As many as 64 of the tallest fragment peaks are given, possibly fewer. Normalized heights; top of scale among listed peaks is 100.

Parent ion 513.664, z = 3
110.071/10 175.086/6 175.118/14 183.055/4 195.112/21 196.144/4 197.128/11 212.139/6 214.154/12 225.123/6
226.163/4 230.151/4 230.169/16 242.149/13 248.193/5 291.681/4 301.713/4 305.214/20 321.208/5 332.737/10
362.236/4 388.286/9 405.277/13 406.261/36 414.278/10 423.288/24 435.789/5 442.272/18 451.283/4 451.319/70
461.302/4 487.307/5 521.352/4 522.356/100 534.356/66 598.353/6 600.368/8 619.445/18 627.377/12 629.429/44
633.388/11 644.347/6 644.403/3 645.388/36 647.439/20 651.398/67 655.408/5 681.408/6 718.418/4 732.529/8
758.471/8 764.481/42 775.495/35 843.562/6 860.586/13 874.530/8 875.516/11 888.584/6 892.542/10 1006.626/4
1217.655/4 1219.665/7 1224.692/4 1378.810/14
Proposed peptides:
1. TK[TMTpro]IQLEAK[TMTpro], probability 0.99
Molecular formula: C57[13C]14H125N13[15N]4O19; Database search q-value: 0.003; Neutral mass: 1537.970 Da
Ion assignments:
110.071/10[unknown] 175.086/6[unknown] 175.118/14[unknown] 183.055/4[unknown] 195.112/21[unknown] 196.144/4[unknown] 197.128/11[unknown] 212.139/6[unknown] 214.154/12[int IQ-28] 225.123/6[unknown]
226.163/4[y1^2+] 230.151/4[unknown] 230.169/16[unknown] 242.149/13[int IQ] 248.193/5[unknown] 291.681/4[unknown] 301.713/4[unknown] 305.214/20[whole tag] 321.208/5[unknown] 332.737/10[unknown]
362.236/4[unknown] 388.286/9[unknown] 405.277/13[unknown] 406.261/36[unknown] 414.278/10[unknown] 423.288/24[unknown] 435.789/5[b5-18^2+] 442.272/18[unknown] 451.283/4[unknown] 451.319/70[y1]
461.302/4[unknown] 487.307/5[unknown] 521.352/4[unknown] 522.356/100[y2] 534.356/66[b2] 598.353/6[unknown] 600.368/8[unknown] 619.445/18[a3] 627.377/12[unknown] 629.429/44[b3-18]
633.388/11[y3-18] 644.347/6[unknown] 644.403/3[unknown] 645.388/36[unknown] 647.439/20[b3] 651.398/67[y3] 655.408/5[unknown] 681.408/6[unknown] 718.418/4[unknown] 732.529/8[unknown]
758.471/8[b4-17] 764.481/42[y4] 775.495/35[b4] 843.562/6[unknown] 860.586/13[a5] 874.530/8[y5-18] 875.516/11[y5-17] 888.584/6[b5] 892.542/10[y5] 1006.626/4[unknown]
1217.655/4[unknown] 1219.665/7[unknown] 1224.692/4[unknown] 1378.810/14[unknown]

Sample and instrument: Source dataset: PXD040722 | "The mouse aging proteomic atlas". The origin of the sample is Mus musculus. Sample conditions: strain: C57BL/6J; genotype: wild type; mixed in run: ages 6, 15, 24 and 30 months. Digestion protease: trypsin. The instrument was Orbitrap Fusion Lumos.